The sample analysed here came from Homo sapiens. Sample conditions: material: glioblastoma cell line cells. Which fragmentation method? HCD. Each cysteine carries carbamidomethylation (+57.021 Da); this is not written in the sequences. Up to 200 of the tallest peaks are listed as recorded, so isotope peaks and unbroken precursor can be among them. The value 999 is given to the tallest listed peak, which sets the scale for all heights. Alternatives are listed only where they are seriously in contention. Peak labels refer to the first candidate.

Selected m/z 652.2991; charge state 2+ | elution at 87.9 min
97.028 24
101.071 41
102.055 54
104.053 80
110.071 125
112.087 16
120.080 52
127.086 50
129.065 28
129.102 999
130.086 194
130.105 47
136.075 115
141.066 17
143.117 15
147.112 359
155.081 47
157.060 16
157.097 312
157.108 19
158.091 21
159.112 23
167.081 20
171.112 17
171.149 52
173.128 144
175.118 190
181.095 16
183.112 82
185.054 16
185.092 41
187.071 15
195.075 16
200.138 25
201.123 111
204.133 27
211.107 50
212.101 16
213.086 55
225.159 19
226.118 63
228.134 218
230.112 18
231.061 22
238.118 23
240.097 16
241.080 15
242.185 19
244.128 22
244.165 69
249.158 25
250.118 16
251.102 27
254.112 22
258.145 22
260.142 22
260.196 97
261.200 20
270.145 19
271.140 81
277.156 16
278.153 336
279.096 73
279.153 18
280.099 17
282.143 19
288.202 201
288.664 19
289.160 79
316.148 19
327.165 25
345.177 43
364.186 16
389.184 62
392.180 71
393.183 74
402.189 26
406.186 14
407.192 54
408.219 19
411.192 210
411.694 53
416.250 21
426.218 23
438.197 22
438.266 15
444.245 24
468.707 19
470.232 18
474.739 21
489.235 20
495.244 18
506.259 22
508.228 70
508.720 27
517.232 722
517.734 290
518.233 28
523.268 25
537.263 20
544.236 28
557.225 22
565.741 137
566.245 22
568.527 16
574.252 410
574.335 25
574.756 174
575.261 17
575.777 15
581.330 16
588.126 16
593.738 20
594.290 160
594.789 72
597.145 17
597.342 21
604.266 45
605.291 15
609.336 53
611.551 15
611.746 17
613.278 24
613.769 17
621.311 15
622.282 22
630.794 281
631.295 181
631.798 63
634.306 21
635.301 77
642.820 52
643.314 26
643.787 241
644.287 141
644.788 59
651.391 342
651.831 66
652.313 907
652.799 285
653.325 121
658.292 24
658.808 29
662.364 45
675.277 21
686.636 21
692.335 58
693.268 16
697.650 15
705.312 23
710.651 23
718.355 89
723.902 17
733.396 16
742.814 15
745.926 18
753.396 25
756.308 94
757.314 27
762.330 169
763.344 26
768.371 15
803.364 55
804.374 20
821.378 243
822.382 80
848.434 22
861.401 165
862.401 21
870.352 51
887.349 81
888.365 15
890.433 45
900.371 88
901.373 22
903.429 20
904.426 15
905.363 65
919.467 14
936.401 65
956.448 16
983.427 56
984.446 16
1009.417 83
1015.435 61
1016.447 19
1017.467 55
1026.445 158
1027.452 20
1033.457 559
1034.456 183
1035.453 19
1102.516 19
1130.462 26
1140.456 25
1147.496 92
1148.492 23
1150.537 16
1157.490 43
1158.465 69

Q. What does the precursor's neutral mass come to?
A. 1302.584 Da. Working: subtract the proton mass 1.00728 from the m/z, then multiply by 2.

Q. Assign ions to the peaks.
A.
129.102 → a1
517.232 → y8(2+)
1033.457 → y8
574.252 → y9(2+)
147.112 → y1
278.153 → y2
157.097 → b1
517.734 → y8(2+) 13C
821.378 → y6
643.787 → precursor-17(2+)
411.192 → y6(2+)
130.086 → y1-17
1034.456 → y8 13C
574.756 → y9(2+) 13C
1026.445 → b8
644.287 → precursor-17(2+) 13C
565.741 → y9-17(2+)
756.308 → int(PDEREE)
1147.496 → y9
1009.417 → b8-17
271.140 → b2
104.053 → immonium M
822.382 → y6 13C
508.228 → y8-18(2+)
936.401 → y7
389.184 → y3-18
1015.435 → y8-18
644.788 → precursor-17(2+) 13C2
692.335 → y5
803.364 → y6-18
213.086 → int(PD)
407.192 → y3
102.055 → immonium E
411.694 → y6(2+) 13C
130.105 → a1 13C
1157.490 → b9
185.092 → int(PD-28)
544.236 → int(EREE)
518.233 → y8(2+) 13C2
508.720 → y8-17(2+)
757.314 → int(PDEREE) 13C
1130.462 → y9-17
402.189 → y6-18(2+)
1140.456 → b9-17
1148.492 → y9 13C
260.142 → y2-18
566.245 → y9-17(2+) 13C
254.112 → b2-17
1027.452 → b8 13C
804.374 → y6-18 13C
1016.447 → y8-18 13C
468.707 → y7(2+)
1035.453 → y8 13C2
279.153 → y2 13C
575.261 → y9(2+) 13C2
112.087 → immonium R-17
212.101 → int(NP)

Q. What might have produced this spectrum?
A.
1. [Carbamyl]-INPDEREEMK [firm, 99%]

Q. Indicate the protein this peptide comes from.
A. Glutamate--cysteine ligase regulatory subunit (GCLM, P48507), residues 81 to 90.

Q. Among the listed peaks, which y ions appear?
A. y1, y2, y3, y5, y6, y7, y8 and y9.